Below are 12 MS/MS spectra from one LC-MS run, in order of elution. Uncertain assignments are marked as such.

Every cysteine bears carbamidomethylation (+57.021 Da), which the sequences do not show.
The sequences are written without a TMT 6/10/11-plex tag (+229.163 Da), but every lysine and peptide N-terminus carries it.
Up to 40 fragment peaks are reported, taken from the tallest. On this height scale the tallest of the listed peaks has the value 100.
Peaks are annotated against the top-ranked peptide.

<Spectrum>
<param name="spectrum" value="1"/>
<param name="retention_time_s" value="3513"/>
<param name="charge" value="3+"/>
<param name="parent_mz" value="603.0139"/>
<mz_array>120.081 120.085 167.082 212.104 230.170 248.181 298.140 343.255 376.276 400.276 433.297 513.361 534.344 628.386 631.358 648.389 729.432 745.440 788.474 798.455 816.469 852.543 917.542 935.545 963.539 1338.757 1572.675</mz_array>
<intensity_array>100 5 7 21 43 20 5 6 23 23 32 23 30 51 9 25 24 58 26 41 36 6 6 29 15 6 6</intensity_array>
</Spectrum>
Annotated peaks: 376.28 y1 +K; 433.30 y2 +G; 534.34 y3 +T; 648.39 y4 +N; 745.44 y5 +P; 343.26 b1 +L; 400.28 b2 +G; 513.36 b3 +L; 628.39 b4 +D; 729.43 b5 +T; 816.47 b6 +S; 963.54 b7 +F; 631.36 y4-NH3; 798.46 b6-H2O; 788.47 a6; 935.55 a7; 212.10 PN internal; 120.08 Imm-F; 230.17 tag ion
Leading candidate: LGLDTSFVPNTGK
Certainty: very strong, 98%
Alternatives: none close

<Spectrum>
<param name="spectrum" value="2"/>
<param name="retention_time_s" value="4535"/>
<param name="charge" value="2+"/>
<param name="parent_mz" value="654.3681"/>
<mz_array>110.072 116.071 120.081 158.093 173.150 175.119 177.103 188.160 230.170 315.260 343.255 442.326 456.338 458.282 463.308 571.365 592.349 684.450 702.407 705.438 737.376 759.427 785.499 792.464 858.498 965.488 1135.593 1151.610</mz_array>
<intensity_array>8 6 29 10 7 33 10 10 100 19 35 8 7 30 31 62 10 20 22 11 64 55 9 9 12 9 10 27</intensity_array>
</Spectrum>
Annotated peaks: 175.12 y1 +R; 737.38 y7; 965.49 y9 +ID; 343.26 b1 +L; 456.34 b2 +I; 571.37 b3 +D; 702.41 b4 +M; 759.43 b5 +G; 858.50 b6 +V; 158.09 y1-NH3; 315.26 a1; 120.08 Imm-F; 230.17 tag ion
Leading candidate: LIDMGVAGFR
Certainty: very strong, 99%
Alternatives: none close

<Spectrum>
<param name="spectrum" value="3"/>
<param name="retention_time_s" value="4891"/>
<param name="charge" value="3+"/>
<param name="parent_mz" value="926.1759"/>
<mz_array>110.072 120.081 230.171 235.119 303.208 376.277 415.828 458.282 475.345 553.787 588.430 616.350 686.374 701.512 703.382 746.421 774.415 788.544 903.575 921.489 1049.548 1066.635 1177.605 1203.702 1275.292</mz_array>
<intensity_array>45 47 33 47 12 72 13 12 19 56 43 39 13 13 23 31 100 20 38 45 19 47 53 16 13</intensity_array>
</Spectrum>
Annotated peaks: 376.28 y1 +K; 475.35 y2 +V; 588.43 y3 +L; 701.51 y4 +L; 788.54 y5 +S; 903.58 y6 +D; 1066.64 y7 +Y; 1203.70 y8 +H; 458.28 b2 +LD; 616.35 b4 +SA; 703.38 b5 +S; 774.42 b6 +A; 921.49 b7 +F; 1049.55 b8 +Q; 1177.61 b10 +GA; 746.42 a6; 235.12 PH internal; 110.07 Imm-H; 120.08 Imm-F; 230.17 tag ion
Leading candidate: LDSASAFQGAVISPHYDSLLVK
Certainty: very strong, 99%
Alternatives: none close

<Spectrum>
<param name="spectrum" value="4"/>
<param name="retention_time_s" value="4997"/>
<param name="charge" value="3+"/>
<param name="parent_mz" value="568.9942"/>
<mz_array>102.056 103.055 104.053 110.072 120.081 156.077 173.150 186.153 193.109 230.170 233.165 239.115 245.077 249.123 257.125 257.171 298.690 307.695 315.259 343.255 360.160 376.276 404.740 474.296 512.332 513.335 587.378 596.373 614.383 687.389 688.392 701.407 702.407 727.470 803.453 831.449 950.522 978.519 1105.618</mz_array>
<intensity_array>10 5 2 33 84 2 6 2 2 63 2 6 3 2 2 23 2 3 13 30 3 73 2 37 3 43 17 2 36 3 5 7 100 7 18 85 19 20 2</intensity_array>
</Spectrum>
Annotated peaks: 376.28 y1 +K; 513.34 y2 +H; 257.17 y2++; 614.38 y3 +T; 307.70 y3++; 727.47 y4 +I; 343.26 b1 +I; 474.30 b2 +M; 587.38 b3 +L; 702.41 b4 +D; 831.45 b5 +E; 978.52 b6 +F; 596.37 y3-H2O; 298.69 y3-H2O++; 315.26 a1; 803.45 a5; 950.52 a6; 239.12 TH internal; 245.08 DE internal; 360.16 MLD internal; 102.06 Imm-E; 104.05 Imm-M; 110.07 Imm-H; 120.08 Imm-F; 230.17 tag ion
Leading candidate: IMLDEFITHK
Certainty: very strong, 99%
Alternatives: none close

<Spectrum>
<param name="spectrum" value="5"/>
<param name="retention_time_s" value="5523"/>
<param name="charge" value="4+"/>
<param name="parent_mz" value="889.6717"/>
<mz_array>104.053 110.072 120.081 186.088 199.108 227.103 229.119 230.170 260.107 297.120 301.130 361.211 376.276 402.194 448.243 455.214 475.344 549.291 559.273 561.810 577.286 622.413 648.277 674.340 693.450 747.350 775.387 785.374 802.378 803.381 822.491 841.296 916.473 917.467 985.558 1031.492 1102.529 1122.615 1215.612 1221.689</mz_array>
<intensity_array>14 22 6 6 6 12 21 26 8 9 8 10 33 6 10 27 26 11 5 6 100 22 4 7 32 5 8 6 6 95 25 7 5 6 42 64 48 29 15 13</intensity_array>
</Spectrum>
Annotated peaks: 376.28 y1 +K; 475.34 y2 +V; 622.41 y3 +F; 693.45 y4 +A; 822.49 y5 +E; 985.56 y6 +Y; 1122.62 y7 +H; 561.81 y7++; 1221.69 y8 +V; 361.21 b1 +M; 448.24 b2 +S; 577.29 b3 +E; 674.34 b4 +P; 803.38 b5 +E; 916.47 b6 +I; 1031.49 b7 +D; 1102.53 b8 +A; 1215.61 b9 +L; 559.27 b3-H2O; 785.37 b5-H2O; 549.29 a3; 775.39 a5; 186.09 QG internal; 199.11 EP-CO internal; 227.10 EP internal; 229.12 ID internal; 260.11 MQ internal; 301.13 HY internal; 455.21 PEID internal; 104.05 Imm-M; 110.07 Imm-H; 120.08 Imm-F; 230.17 tag ion
Leading candidate: MSEPEIDALMQGQEDENGMVHYEAFVK
Certainty: very strong, 99%
Alternatives: none close

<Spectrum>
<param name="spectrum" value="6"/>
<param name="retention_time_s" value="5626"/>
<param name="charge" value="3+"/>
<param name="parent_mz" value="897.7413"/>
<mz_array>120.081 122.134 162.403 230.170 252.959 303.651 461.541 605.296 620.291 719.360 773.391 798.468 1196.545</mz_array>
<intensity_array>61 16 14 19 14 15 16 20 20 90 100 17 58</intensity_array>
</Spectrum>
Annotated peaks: 605.30 y6; 773.39 y8 +PA; 620.29 b4; 719.36 b5 +V; 1196.55 b10; 120.08 Imm-F; 230.17 tag ion
Leading candidate: DSMGVFSDAGLMFESDPAGGTNTR
Certainty: weak, 60%
Alternatives: another sequence or form, weak, 40%

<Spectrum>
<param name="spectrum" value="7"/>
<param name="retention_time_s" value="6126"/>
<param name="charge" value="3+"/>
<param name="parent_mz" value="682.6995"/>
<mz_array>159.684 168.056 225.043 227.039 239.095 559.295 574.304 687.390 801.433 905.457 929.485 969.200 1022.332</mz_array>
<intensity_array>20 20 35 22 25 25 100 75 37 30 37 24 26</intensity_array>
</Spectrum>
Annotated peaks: 559.30 y6; 905.46 y10; 574.30 b3 +ENT; 687.39 b4 +L; 801.43 b5 +N; 929.49 b6 +Q
Leading candidate: ENTLNQLVGAAFGAAGQR
Certainty: strong, 90%
Alternatives: none close

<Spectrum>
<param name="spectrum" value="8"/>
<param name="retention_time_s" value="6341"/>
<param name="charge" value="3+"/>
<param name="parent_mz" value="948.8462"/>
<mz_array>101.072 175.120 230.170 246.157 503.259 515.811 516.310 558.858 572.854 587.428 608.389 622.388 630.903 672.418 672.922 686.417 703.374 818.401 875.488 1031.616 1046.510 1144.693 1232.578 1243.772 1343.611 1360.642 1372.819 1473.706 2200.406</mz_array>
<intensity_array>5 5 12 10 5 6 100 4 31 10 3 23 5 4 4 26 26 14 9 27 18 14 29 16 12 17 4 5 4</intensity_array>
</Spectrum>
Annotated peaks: 175.12 y1 +R; 246.16 y2 +A; 503.26 y4 +QE; 703.37 y6 +TV; 818.40 y7 +D; 1046.51 y9 +VE; 1232.58 y11 +GE; 1360.64 y12 +Q; 1473.71 y13 +I; 587.43 b1 +K; 1031.62 b5; 516.31 b5++; 1144.69 b6 +L; 572.85 b6++; 1243.77 b7 +V; 622.39 b7++; 686.42 b8++ +Q; 1343.61 y12-NH3; 101.07 Imm-Q; 230.17 tag ion
Leading candidate: KLESDLVQIQGEVEDTVQEAR
Certainty: very strong, 99%
Alternatives: none close

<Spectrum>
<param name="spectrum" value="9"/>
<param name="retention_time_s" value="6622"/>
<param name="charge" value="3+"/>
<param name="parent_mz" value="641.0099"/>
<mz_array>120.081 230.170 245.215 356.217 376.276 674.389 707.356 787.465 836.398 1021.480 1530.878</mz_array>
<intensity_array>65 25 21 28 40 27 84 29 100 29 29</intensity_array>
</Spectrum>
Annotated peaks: 674.39 y6; 787.47 y7 +I; 707.36 b5; 836.40 b6 +E; 1021.48 b8 +NA; 356.22 IIE internal; 120.08 Imm-F; 230.17 tag ion
Leading candidate: GFGTDENAIIELLGSR
Certainty: strong, 90%
Alternatives: none close

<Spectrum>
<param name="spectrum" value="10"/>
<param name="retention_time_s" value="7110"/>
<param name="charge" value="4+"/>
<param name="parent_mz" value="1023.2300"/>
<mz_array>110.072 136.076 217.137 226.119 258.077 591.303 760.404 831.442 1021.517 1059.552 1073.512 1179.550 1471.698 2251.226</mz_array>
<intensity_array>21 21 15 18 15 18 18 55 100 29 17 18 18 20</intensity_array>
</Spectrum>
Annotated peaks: 1021.52 y8; 1471.70 y12; 760.40 b6; 831.44 b7 +A; 1059.55 b9 +ID; 1179.55 b20-NH3++; 226.12 PQ internal; 110.07 Imm-H; 136.08 Imm-Y
Leading candidate: EGSSIGAIDSNLDWSHNFTNMLGYTEPQFTELMR
Certainty: weak, 60%
Alternatives: another sequence or form, weak, 40%

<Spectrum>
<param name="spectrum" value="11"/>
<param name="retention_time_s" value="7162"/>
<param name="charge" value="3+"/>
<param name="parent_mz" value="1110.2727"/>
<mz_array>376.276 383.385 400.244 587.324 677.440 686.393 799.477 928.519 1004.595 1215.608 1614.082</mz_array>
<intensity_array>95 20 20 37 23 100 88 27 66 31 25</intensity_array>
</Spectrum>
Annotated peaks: 376.28 y1 +K; 677.44 y4 +TTV; 1004.60 y7 +QQA; 587.32 b3 +DEL; 686.39 b4 +V; 799.48 b5 +L; 928.52 b6 +E
Leading candidate: DELVLEGNDIELVSNSAALIQQATTVK
Certainty: strong, 90%
Alternatives: none close

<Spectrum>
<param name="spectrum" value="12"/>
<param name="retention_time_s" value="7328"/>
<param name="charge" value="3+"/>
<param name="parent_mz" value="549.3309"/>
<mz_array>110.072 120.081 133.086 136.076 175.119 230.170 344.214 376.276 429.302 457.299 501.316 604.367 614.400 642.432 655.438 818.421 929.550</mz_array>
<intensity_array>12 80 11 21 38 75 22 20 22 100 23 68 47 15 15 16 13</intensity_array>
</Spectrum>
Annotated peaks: 175.12 y1 +R; 501.32 y4 +NVI; 614.40 y5 +L; 929.55 y8 +SEV; 344.21 b1 +N; 457.30 b2 +L; 604.37 b3 +F; 429.30 a2; 120.08 Imm-F; 230.17 tag ion
Leading candidate: NLFLSEVLNVIR
Certainty: very strong, 99%
Alternatives: none close

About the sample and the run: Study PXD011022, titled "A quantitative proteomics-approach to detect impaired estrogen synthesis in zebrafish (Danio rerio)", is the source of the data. Sample organism: Danio rerio. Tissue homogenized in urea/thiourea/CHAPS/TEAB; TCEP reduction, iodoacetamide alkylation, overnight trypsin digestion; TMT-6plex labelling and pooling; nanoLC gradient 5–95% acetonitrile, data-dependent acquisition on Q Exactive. The sample: material: liver; time: 21 days exposure. The peptides come from proteins digested with trypsin. MS instrument: Q Exactive.